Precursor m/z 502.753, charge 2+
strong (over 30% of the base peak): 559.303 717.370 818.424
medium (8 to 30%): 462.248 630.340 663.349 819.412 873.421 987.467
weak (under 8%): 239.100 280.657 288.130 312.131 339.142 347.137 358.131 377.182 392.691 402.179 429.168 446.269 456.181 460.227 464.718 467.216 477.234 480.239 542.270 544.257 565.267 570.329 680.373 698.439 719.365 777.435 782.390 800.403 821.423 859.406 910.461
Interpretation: WTSAPGMVR
Confidence: high, 99%
PTMs: none
Formula: C44H69N13O12S
Monoisotopic mass: 1003.4909 Da
Matched intensity: 60%
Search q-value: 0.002
Species: Homo sapiens
Measured neutral mass: 1003.491 Da
Peptide ends: one end was not made by the enzyme
Ions assigned: b2 = 288.13, y4 = 462.25, y5-NH3 = 542.27, y5 = 559.30, y6 = 630.34, y7 = 717.37, y8-H2O = 800.40, y8 = 818.42

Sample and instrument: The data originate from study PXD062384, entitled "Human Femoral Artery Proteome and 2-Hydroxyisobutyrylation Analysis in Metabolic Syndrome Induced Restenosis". Sample from Homo sapiens. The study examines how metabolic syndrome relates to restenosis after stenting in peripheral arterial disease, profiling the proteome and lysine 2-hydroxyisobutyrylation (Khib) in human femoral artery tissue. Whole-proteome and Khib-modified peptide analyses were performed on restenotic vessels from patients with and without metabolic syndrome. Protein digestion was performed with trypsin. Instrument for these spectra: timsTOF Pro. Note that fragments of known charge are reported as if singly charged.